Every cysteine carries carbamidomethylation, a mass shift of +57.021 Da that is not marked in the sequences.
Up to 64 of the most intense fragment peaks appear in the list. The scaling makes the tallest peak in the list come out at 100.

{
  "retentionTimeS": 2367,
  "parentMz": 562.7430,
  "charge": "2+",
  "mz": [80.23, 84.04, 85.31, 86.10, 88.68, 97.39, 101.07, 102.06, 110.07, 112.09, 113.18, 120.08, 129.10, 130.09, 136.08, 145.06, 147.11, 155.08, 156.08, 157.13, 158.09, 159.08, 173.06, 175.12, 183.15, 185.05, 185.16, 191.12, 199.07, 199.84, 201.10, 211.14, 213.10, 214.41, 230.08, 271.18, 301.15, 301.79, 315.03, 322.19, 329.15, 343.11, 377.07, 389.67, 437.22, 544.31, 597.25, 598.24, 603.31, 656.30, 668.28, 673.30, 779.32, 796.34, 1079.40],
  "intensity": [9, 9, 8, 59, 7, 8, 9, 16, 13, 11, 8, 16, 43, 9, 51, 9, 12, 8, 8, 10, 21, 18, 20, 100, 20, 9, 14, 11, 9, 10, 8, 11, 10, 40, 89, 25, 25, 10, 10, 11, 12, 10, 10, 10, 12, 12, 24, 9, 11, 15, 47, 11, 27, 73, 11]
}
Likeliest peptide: DGGVQACFDR (very high)
Modifications: only the fixed ones
Monoisotopic mass: 1123.4717 Da
Precursor error: -0.2 ppm
Backbone bonds with an ion: 7 of 9
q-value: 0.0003
Stretches of unproven order: D1-G2, F8-D9
Peak annotations: {"175.12": "y(1)", "437.22": "y(3)", "597.25": "y(4)", "668.28": "y(5)", "796.34": "y(6)", "173.06": "b(2)", "230.08": "b(3)", "329.15": "b(4)", "158.09": "y(1)-NH3", "779.32": "y(6)-NH3", "389.67": "y(6)-H2O 2+", "145.06": "a(2)", "301.15": "a(4)", "84.04": "immonium Q-NH3", "101.07": "immonium Q", "112.09": "immonium R-NH3", "120.08": "immonium F"}

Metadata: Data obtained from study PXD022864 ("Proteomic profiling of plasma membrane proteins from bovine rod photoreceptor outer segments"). Species in the dataset: Bos taurus and Mus musculus. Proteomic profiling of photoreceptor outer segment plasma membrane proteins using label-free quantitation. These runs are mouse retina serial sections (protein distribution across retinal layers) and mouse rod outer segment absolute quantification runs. Sample details: material: retina serial section; section number: 2. enzyme=trypsin. Mass spectrometer: Q Exactive HF. Fragmentation method: HCD.